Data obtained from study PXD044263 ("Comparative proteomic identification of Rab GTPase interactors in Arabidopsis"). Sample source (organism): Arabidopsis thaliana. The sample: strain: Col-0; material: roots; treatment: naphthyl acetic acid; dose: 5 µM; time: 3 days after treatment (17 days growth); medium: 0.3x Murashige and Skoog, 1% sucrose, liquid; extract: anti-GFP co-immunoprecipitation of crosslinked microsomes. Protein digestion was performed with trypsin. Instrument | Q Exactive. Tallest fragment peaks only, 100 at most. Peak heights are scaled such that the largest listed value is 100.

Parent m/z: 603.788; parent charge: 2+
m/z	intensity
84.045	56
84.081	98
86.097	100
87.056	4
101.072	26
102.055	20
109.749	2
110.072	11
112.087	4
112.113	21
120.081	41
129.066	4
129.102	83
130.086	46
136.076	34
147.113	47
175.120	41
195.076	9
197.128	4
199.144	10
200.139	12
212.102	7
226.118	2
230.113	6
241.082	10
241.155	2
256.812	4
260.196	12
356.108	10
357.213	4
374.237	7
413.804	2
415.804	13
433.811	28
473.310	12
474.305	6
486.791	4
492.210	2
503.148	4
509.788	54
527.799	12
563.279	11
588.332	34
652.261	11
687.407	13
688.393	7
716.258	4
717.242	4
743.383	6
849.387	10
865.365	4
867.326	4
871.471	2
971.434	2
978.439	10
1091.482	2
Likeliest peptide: QEDM(ox)VDVNLK (99%)
Elemental formula: C49H83N13O20S | Monoisotopic mass: 1205.5598 Da | Bonds covered: 6 of 9 | Observed mass: 1205.561 Da
Ions assigned:
| m/z | ion |
|---|---|
| 84.045 | imm E-H2O |
| 84.081 | imm K-NH3 |
| 86.097 | imm L/I |
| 87.056 | imm N |
| 101.072 | a1 |
| 102.055 | imm E |
| 129.102 | y1-H2O |
| 130.086 | y1-NH3 |
| 147.113 | y1 |
| 230.113 | a2 |
| 241.082 | b2-NH3 |
| 260.196 | y2 |
| 356.108 | b3-NH3 |
| 357.213 | y3-NH3 |
| 374.237 | y3 |
| 473.310 | y4 |
| 503.148 | b4-NH3 |
| 588.332 | y5 |
| 687.407 | y6 |
| 716.258 | b6-H2O |
| 717.242 | b6-NH3 |